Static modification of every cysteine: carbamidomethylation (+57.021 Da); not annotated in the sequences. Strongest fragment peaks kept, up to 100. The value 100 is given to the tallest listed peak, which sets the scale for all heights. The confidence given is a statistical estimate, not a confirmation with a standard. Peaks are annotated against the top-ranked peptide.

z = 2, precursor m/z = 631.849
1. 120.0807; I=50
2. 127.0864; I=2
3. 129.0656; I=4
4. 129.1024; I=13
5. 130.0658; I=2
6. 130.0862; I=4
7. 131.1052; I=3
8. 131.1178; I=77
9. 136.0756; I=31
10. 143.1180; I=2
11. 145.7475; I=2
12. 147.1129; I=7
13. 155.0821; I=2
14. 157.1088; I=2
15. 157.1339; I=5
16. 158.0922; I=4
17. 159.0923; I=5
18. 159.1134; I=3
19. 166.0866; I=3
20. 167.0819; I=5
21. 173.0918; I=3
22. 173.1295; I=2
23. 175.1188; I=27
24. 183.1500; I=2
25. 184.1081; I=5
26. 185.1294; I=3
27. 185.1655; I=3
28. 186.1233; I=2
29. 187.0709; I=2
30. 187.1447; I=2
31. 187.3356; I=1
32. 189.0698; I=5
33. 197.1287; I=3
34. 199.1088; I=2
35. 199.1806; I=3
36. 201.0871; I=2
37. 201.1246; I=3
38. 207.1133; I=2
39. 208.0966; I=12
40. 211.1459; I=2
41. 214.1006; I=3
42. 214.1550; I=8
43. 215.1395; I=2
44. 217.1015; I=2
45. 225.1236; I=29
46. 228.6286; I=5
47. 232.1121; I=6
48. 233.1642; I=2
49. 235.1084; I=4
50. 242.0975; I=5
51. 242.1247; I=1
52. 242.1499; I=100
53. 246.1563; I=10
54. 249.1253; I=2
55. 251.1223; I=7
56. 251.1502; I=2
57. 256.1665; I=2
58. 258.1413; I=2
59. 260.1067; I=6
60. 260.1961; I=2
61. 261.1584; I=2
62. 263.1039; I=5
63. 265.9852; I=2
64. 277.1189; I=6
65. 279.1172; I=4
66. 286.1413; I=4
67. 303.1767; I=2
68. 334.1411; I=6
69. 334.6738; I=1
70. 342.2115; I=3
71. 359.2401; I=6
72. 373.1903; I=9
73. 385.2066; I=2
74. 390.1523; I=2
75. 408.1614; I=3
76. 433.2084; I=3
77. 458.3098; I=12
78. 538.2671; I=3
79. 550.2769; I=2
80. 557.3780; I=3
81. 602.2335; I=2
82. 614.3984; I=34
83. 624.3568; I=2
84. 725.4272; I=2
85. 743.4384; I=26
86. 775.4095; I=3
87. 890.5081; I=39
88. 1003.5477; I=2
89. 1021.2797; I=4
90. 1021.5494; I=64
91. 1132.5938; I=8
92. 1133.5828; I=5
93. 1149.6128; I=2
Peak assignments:
175.12	y1 +R
246.16	y2 +A
359.24	y3 +I
458.31	y4 +V
557.38	y5 +V
614.40	y6 +G
743.44	y7 +E
890.51	y8 +F
1021.55	y9 +M
1149.61	y10 +Q
242.15	b2 +IQ
373.19	b3 +M
157.11	y1-H2O
158.09	y1-NH3
342.21	y3-NH3
725.43	y7-H2O
1003.55	y9-H2O
225.12	b2-NH3
214.16	a2
157.13	IA-CO internal
185.13	IA internal
187.07	EG internal
232.11	QM-CO internal
249.13	FE-CO internal
251.12	MF-CO internal
256.17	GVV internal
260.11	QM internal
277.12	FE internal
279.12	MF internal
286.14	EGV internal
334.14	FEG internal
385.21	EGVV internal
408.16	MFE internal
433.21	FEGV internal
120.08	imm. F
Match: IQMFEGVVIAR (0.99)
Molecular formula: C57H95N15O15S
Intensity explained: 63%
Observed mass: 1261.683 Da

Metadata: Enzyme: trypsin. Fragmentation: HCD; instrument: Q Exactive HF.